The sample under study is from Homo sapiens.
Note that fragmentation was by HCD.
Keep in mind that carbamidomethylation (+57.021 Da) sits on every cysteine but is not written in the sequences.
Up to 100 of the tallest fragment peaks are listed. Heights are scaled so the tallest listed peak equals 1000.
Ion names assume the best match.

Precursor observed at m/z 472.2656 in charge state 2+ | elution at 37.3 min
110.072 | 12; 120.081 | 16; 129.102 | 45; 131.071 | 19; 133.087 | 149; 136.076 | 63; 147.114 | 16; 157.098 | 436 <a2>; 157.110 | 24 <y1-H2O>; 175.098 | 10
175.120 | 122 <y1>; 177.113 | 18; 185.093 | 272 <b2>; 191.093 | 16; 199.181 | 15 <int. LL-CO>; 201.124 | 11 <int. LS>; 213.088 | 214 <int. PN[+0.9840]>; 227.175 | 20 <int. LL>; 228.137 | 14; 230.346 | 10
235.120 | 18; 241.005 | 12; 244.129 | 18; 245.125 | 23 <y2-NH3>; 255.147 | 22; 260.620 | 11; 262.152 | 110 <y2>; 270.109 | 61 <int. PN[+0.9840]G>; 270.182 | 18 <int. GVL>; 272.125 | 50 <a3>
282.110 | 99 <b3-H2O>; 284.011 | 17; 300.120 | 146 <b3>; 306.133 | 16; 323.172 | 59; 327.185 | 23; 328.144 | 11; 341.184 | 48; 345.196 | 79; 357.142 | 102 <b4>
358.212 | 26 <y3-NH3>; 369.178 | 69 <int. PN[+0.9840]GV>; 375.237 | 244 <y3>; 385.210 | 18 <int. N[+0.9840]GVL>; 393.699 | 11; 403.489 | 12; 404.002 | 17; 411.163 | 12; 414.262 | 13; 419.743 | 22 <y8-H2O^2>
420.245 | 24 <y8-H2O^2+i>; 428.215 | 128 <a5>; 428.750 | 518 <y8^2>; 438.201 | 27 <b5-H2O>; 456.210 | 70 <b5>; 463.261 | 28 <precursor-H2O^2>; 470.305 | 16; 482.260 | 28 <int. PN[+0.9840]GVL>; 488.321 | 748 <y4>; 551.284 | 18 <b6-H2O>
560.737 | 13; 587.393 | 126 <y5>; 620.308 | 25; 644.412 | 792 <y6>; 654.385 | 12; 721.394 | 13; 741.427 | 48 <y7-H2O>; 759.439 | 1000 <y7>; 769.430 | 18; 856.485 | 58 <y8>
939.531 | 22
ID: SPN[+0.9840]GVLLSR
Estimated confidence: very high, 99%
Mass error: +3.4 ppm; Intensity explained: 86%; Organism: Homo sapiens; Observed mass: 942.517 Da; Order not shown by the fragments: none